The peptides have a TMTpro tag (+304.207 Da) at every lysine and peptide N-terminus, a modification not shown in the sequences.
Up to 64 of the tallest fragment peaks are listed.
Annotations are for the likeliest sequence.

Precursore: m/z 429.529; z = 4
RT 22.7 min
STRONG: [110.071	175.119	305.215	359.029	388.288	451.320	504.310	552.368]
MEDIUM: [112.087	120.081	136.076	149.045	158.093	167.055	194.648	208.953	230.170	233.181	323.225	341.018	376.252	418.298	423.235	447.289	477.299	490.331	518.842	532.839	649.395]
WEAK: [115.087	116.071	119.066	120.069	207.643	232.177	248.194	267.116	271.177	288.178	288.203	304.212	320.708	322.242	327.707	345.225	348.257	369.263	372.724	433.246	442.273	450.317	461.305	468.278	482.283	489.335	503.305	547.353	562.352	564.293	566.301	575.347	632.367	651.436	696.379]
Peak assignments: cleaved tag = 305.22, a(1) = 348.26, b(1) = 376.25, b(2) = 447.29, y(1) = 451.32, b(3) = 504.31, b(6)++ = 532.84, a(4) = 547.35, y(2) = 552.37, b(4) = 575.35, b(5) = 632.37, y(3) = 651.44
Proposed sequence: AAGAGKVTK (99%)
Backbone bonds with an ion: 8 of 8
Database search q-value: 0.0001
Measured neutral mass: 1714.087 Da
Order not fixed by the main ion series: none

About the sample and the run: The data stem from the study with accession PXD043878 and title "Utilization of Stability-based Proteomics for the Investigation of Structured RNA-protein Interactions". Source organism: Homo sapiens. The peptides come from proteins digested with trypsin. Acquisition: HCD on Orbitrap Exploris 480.